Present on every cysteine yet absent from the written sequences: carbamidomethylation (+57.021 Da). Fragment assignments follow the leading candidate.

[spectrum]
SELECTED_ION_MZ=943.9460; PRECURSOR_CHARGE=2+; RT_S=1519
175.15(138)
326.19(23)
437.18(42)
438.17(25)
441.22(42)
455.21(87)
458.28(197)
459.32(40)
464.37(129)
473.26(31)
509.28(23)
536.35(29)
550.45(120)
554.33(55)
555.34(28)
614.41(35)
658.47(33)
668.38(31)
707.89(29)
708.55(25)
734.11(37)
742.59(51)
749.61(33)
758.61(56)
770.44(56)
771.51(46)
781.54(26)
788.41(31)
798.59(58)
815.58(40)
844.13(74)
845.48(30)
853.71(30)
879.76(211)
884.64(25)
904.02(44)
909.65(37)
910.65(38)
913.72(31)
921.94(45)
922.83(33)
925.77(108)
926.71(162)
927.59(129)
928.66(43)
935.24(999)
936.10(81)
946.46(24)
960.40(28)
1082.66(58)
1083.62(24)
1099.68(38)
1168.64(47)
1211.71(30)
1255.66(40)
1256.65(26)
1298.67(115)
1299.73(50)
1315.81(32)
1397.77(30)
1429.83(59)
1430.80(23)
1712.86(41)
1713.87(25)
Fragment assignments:
y1	175.15
y4	458.28
y5	614.41
y7	798.59
y8	927.59
y10	1099.68
y10^2	550.45
y12	1315.81
y12^2	658.47
y13^2	707.89
y14^2	758.61
y15^2	815.58
y16^2	844.13
y17^2	879.76
b5	473.26
b8	788.41
b9	845.48
b10	960.40
b14	1429.83
b17	1712.86
y4-NH3	441.22
y6-NH3	668.38
y7-NH3	781.54
y8-H2O	909.65
y8-NH3	910.65
y10-NH3	1082.66
y11-NH3	1211.71
y12-NH3	1298.67
y13-NH3	1397.77
b5-H2O	455.21
b6-H2O	554.33
b8-H2O	770.44
b13-H2O	1255.66
parent-H2O^2	935.24
y4 13C	459.32
y8 13C	928.66
y10-NH3 13C	1083.62
y12-NH3 13C	1299.73
b14 13C	1430.80
b17 13C	1713.87
Possible identities:
* EAGNTVSEGDELARPGER | 99%
Precursor error: +0.5 ppm
Matched intensity: 74%
Protein: NLI interacting factor family phosphatase (TGME49_202550, S8F348)
Residues: 326-343
Protein's organism: Toxoplasma gondii
Measured neutral mass: 1885.877 Da
Residues the ladder does not order: S7-E8, L12-A13, P15-E17

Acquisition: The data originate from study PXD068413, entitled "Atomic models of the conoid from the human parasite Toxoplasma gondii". The sample was taken from Toxoplasma gondii. Peptides were generated by digestion with trypsin. Instrument: Orbitrap Eclipse. Fragment tolerance: 0.5 m/z.